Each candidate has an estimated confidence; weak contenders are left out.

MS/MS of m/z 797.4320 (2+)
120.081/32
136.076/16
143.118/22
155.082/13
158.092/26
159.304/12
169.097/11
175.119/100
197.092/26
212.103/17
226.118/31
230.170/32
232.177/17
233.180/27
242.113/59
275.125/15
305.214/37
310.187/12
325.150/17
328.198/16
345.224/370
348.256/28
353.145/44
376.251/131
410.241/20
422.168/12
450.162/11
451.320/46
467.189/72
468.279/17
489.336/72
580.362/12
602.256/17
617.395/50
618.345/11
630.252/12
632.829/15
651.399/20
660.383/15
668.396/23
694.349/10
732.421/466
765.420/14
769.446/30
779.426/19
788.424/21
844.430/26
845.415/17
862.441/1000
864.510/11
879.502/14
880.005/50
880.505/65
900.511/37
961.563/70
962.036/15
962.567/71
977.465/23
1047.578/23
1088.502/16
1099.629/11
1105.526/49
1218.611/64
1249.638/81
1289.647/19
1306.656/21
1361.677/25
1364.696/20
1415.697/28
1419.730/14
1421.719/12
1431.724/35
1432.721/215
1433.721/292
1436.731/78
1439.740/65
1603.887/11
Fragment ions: 175.119 = y1 +R | 345.224 = y3 +GI | 694.349 = y6 +FSD | 862.441 = y8 +PA | 977.465 = y9 +D | 1105.526 = y10 +Q | 1218.611 = y11 +I | 376.251 = b1 +[+304.2071]-A | 489.336 = b2 +I | 617.395 = b3 +Q | 732.421 = b4 +D | 900.511 = b6 +PA | 1047.578 = b7 +F | 1249.638 = b9 +SD | 1306.656 = b10 +G | 1419.730 = b11 +I | 158.092 = y1-NH3 | 328.198 = y3-NH3 | 844.430 = y8-H2O | 845.415 = y8-NH3 | 1088.502 = y10-NH3 | 348.256 = a1 | 788.424 = precursor-H2O^2 | 169.097 = PA internal | 120.081 = F immonium | 305.214 = whole tag
Putative peptide: [+304.2071]-AIQDPAFSDGIR (confidence 99%)
Calculated monoisotopic mass: 1592.8483 Da; Bonds covered: 9 of 11; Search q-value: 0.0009; Taxon: Mus musculus; Neutral mass: 1592.849 Da

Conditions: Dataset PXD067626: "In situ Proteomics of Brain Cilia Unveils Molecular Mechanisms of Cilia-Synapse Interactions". The biological material was derived from Mus musculus. Experimental condition: extract: streptavidin-enriched biotinylated proteins; fraction: fraction 4. Protease used: trypsin. Tandem mass spectra were obtained by HCD.